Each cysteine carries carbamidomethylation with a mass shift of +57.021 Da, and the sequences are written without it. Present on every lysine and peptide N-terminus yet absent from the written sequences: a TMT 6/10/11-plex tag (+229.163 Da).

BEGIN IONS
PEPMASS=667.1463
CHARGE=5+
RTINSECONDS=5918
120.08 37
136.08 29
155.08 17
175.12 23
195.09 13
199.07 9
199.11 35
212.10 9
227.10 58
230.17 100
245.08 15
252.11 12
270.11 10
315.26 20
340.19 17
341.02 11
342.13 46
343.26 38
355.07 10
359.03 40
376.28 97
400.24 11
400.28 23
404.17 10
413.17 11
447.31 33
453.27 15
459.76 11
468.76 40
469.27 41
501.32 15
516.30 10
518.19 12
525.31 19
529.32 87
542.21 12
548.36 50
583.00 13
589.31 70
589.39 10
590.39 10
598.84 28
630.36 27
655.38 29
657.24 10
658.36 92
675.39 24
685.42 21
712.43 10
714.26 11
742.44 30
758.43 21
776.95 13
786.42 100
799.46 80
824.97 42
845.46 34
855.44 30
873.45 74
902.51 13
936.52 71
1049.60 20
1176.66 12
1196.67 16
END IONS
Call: IGEEQSPEDAEDGPPELLFIHGGHTAK
Confidence: 0.99
Modified residues: only the fixed ones | Elemental formula: C141[13C]8H229N35[15N]2O49 | Theoretical neutral mass: 3330.6774 Da | Cleavages seen: 17 of 26 | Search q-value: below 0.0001 | Source protein: Histone-binding protein RBBP4 (Rbbp4, Q60972) | Precursor neutral mass: 3330.695 Da | Order not fixed by the main ion series: P7-P14, P15-L17
Identified fragments: 120.08: imm. F | 155.08: int(GP) | 195.09: int(HG) | 199.11: int(PE-CO) | 227.10: int(PE) | 230.17: cleaved tag | 245.08: int(ED) | 252.11: int(HGG) | 270.11: int(DGP) | 315.26: a1 | 340.19: int(PEL) | 342.13: int(PED) | 343.26: b1 | 376.28: y1 | 400.24: y6 2+ | 400.28: b2 | 413.17: int(PEDA) | 447.31: y2 | 453.27: int(PELL) | 459.76: y7-H2O 2+ | 468.76: y7 2+ | 469.27: y7 2+ M+1 | 501.32: a3 | 516.30: y8-H2O 2+ | 525.31: y8 2+ | 529.32: b3 | 542.21: int(PEDAE) | 548.36: y3 | 598.84: y9 2+ | 630.36: a4 | 655.38: y10 2+ | 657.24: int(PEDAED) | 658.36: b4 | 685.42: y4 | 742.44: y5 | 758.43: a5 | 786.42: b5 | 799.46: y6 | 824.97: y13 2+ | 845.46: a6 | 855.44: b6-H2O | 873.45: b6 | 936.52: y7 | 1049.60: y8 | 1196.67: y9

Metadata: Taxon: Mus musculus. Conditions of this sample: material: spinal cord, Triton X-100 insoluble fraction; extract: 0.5% Triton X-100 insoluble fraction. Protease used: trypsin. Tandem mass spectra were obtained on Orbitrap Fusion Lumos.